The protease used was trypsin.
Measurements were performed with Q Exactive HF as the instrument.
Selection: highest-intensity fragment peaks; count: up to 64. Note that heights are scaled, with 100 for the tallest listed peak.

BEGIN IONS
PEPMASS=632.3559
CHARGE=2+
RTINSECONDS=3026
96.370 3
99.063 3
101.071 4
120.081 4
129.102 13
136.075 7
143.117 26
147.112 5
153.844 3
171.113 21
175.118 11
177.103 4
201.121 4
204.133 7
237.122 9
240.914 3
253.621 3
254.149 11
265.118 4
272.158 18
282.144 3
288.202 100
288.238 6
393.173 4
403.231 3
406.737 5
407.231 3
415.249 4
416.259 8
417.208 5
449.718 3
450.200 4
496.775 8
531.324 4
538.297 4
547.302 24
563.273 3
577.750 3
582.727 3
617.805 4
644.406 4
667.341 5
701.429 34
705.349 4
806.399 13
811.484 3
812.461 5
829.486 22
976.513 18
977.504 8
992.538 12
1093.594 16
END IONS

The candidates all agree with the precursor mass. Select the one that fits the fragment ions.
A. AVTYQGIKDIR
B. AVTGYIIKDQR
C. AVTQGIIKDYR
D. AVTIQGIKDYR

A; AVTYQGIKDIR. The b and y ions that match come to 16 for A, 7 for B, 7 for C and 7 for D.

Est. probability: 99%
Assigned peaks: imm. Q = 101.071; imm. Y = 136.075; a2 = 143.117; b2 = 171.113; y1 = 175.118; int VT = 201.121; int TY-CO = 237.122; b3-H2O = 254.149; int TY = 265.118; b3 = 272.158; y2 = 288.202; int TYQ = 393.173; y3 = 403.231; y7-NH3++ = 406.737; y7++ = 415.249; b4-H2O = 417.208; int TYQG = 450.200; y8++ = 496.775; y4 = 531.324; y9-H2O++ = 538.297; y9++ = 547.302; b5 = 563.273; y5 = 644.406; y6 = 701.429; y7-H2O = 811.484; y7-NH3 = 812.461; y7 = 829.486; b9 = 976.513; y8 = 992.538; y9 = 1093.594